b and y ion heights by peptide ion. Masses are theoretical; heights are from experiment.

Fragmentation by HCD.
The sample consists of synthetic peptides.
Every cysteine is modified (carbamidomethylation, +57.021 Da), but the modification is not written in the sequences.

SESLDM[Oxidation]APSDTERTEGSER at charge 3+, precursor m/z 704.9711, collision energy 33
175.119 262 y1
217.082 459 b2
304.114 218 b3
532.752 280 y9++
590.265 139 y10++
678.305 62 y6
682.308 999 y12++
717.826 533 y13++
791.344 321 y14++
848.858 616 y15++
905.400 163 y16++
948.916 288 y17++

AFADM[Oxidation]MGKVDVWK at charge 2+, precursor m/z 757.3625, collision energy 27
147.113 702 y1
219.113 618 b2
333.192 999 y2
432.261 530 y3
547.287 281 y4
555.278 336 y9++
612.791 306 y10++
646.356 234 y5
648.310 665 y11++
721.844 323 y12++
831.472 640 y7
962.513 328 y8
1082.464 468 b10
1181.533 351 b11
1224.575 209 y10
1367.612 307 b12

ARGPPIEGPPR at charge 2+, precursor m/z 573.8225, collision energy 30
175.119 189 y1
228.146 336 b2
240.140 27 b5++
272.172 27 y2
285.167 133 b3
369.224 100 y3
389.714 38 b8++
426.246 999 y4
431.743 205 y8++
460.253 48 y9++
555.289 177 y5
721.399 766 b7
765.425 230 y7
778.421 348 b8
862.478 170 y8
919.500 642 y9
972.526 82 b10

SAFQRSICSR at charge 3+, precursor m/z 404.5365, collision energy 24
159.076 91 b2
175.119 9 y1
211.594 3 y3++
262.151 8 y2
268.136 1 y4++
295.656 2 b5++
306.145 5 b3
339.172 2 b6++
389.703 44 y6++
422.182 52 y3
453.732 208 y7++
527.267 999 y8++
535.266 8 y4
562.785 162 y9++
590.305 3 b5
622.298 15 y5
677.337 10 b6
790.421 2 b7

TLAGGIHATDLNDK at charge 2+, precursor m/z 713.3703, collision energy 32
147.113 209 y1
215.139 668 b2
262.140 297 y2
286.176 138 b3
376.183 190 y3
400.219 142 b5
457.222 356 y8++
489.267 347 y4
513.303 53 b6
513.764 59 y9++
542.275 109 y10++
570.786 372 y11++
604.294 106 y5
606.304 999 y12++
650.362 181 b7
662.846 179 y13++
705.341 345 y6
721.399 125 b8
776.378 462 y7
822.447 54 b9
913.437 756 y8
937.474 244 b10
1026.521 88 y9
1050.558 91 b11
1083.543 124 y10
1140.564 316 y11
1164.601 89 b12
1211.601 584 y12
1279.628 125 b13

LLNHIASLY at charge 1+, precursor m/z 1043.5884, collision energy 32
227.175 30 b2
341.218 75 b3
478.277 999 b4
591.361 692 b5
662.398 395 b6
703.377 92 y6
749.430 213 b7
817.420 34 y7
862.515 109 b8